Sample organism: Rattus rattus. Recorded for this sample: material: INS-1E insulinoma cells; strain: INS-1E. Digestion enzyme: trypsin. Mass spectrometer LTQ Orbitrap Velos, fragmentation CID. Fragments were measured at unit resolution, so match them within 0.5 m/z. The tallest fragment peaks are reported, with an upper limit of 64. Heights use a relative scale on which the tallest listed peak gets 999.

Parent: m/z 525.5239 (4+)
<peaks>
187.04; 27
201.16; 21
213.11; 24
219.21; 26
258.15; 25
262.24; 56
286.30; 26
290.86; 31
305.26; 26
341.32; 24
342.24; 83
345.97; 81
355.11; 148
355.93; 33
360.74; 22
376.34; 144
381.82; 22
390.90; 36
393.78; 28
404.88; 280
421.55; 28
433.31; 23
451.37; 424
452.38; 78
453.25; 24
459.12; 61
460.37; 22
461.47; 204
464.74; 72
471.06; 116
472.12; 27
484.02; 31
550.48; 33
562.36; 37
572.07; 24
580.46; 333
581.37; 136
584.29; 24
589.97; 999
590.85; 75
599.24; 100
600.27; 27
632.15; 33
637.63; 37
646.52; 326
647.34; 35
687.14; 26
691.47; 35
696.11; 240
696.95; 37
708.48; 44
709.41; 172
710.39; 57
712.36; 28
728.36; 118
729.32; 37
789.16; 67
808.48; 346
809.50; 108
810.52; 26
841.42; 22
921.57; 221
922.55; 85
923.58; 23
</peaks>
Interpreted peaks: y_1+ at 451.37, y_2+ at 580.46, y_3+ at 708.48, y_7++ at 589.97, y_8++ at 646.52, y_9++ at 696.11, y_11++ at 789.16, b_1+ at 376.34, b_4+ at 709.41, b_5+ at 808.48, b_5++ at 404.88, b_6+ at 921.57, b_6++ at 461.47, y_3++ or b_4++ at 355.11, y_2+ M+1 at 581.37, b_4+ M+1 at 710.39, b_5+ M+1 at 809.50, b_6+ M+1 at 922.55
First choice: [iTRAQ8plex]-AM[Oxidation]GEVLPDEEQEK[iTRAQ8plex] (confidence 99%)
Chemical formula: C75[13C]14H147N21[15N]2O32S
Theoretical neutral mass: 2098.0714 Da
Precursor error: -2.3 ppm
Matched intensity: 70%
Bonds covered: 8 of 12
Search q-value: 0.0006
Precursor neutral mass: 2098.066 Da
Residues the ladder does not order: G3-E4, P7-E10